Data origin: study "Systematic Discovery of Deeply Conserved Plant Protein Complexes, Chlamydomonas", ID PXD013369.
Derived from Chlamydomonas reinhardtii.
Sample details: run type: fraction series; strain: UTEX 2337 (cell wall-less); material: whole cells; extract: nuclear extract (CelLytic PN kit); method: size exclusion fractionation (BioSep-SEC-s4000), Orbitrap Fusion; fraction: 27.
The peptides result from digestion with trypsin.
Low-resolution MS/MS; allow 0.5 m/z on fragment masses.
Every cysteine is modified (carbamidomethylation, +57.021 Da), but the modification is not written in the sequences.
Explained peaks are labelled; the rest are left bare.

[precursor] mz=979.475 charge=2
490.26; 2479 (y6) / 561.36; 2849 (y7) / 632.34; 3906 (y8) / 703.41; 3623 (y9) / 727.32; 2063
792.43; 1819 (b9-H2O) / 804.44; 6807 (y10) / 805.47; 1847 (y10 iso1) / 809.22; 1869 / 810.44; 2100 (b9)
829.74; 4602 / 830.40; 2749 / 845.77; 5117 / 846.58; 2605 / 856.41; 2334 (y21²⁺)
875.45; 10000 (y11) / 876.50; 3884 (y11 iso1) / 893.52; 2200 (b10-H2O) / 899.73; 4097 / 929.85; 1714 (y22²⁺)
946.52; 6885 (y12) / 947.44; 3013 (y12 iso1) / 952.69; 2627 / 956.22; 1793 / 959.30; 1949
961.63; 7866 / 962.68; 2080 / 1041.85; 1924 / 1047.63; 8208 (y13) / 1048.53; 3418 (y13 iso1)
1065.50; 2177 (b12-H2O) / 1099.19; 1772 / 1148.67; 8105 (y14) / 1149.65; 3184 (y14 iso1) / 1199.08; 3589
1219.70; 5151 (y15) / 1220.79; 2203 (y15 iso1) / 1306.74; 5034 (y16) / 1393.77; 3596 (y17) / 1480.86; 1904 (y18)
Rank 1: VFGSSSSSATTAATAAAAGSGAK
How sure: 99%
Modified residues: none; Bonds covered: 15 of 22; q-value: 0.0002; From protein: U3 small nucleolar RNA-associated protein 25 (CHLRE_04g218300v5, A0A2K3DU20); Neutral mass: 1956.935 Da